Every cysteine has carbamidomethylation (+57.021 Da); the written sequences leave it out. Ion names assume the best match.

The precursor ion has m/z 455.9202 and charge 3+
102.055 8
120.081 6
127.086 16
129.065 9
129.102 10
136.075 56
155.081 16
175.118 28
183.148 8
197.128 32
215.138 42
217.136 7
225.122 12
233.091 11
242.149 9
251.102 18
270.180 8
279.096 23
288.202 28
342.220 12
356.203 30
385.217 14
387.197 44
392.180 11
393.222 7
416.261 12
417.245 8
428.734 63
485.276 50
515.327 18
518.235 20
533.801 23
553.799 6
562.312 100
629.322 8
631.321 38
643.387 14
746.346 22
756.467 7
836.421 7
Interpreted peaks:
- y1, 175.118
- y2, 288.202
- y3, 417.245
- y5, 629.322
- y7++, 428.734
- y8++, 485.276
- y9++, 533.801
- y9+++, 356.203
- y10++, 562.312
- y10-NH3++, 553.799
- b2-H2O, 225.122
- a1, 102.055
- a2, 215.138
- int. GP-CO, 127.086
- int. GP, 155.081
Peptide candidates:
#1 EIGPIARPDEIR 0.99
Chemical formula: C59H100N18O19 | Calculated mass: 1364.7412 Da | Mass error: -1.8 ppm | Share of listed intensity explained: 51% | Cleavages seen: 8 of 11 | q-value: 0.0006
Probable co-eluting peptide: GVLQVAAVR/2 at m/z 456.78, with b3 270.180, y4 416.261, y5 515.327, y6 643.387, y7 756.467

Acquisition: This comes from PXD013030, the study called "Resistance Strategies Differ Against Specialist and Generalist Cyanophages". Sample conditions: organism: Synechococcus; treatment: cyanophage infection. Protease for the digest: trypsin. The spectra come from Q Exactive, and fragmentation was by HCD.